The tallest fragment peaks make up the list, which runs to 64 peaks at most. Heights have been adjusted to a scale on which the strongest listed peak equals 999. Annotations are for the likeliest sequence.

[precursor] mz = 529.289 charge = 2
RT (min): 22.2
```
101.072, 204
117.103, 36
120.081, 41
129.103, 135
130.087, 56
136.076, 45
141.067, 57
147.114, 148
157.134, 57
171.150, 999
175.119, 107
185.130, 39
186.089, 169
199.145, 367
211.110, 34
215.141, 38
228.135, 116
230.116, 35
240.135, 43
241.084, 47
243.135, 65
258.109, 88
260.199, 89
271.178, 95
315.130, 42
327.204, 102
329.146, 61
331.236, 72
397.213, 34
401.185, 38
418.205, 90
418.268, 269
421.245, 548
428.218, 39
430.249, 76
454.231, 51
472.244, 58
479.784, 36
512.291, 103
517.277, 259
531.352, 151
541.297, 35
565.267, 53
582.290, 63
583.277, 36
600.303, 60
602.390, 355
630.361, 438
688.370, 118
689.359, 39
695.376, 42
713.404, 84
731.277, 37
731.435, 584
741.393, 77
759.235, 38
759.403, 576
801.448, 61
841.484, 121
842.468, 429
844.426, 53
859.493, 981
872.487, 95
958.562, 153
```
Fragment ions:
  175.119 y1
  418.205 y3
  517.277 y4
  630.361 y5
  759.403 y6
  872.487 y7
  186.089 b3
  428.218 b5
  541.297 b6
  401.185 y3-NH3
  741.393 y6-H2O
Shortlist:
1. GGALEIVNER (confidence 0.99)
Modified residues: none | Elemental formula: C44H76N14O16 | Intensity explained: 20% | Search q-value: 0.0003 | Protein: 2-amino-thiazoline-4-carboxylic acid hydrolase (C3Y92_09635, A0A4P6I134) | Protein positions: 80-89 | Measured neutral mass: 1056.563 Da | Order not fixed by the main ion series: G1-A3, N8-E9
Apparently also in the isolation window: VVQEALSAIK/2 at m/z 529.32, with y1 147.114, b2 199.145, y2 260.199, b3 327.204, y3 331.236, y4 418.268, y5 531.352, y6 602.390, y7 731.435, y8 859.493, y9 958.562

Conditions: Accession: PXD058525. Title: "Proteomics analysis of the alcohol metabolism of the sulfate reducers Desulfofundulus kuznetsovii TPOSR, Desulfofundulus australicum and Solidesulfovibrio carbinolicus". Sample conditions: material: cells; genotype: wild type; treatment: electron donor: methanol; dose: 20 mM; medium: sulfate basal medium with cobalt and vitamin B12; time: mid-exponential phase. The enzyme used for digestion was trypsin. Fragmentation by HCD; spectra measured on Orbitrap Exploris 480.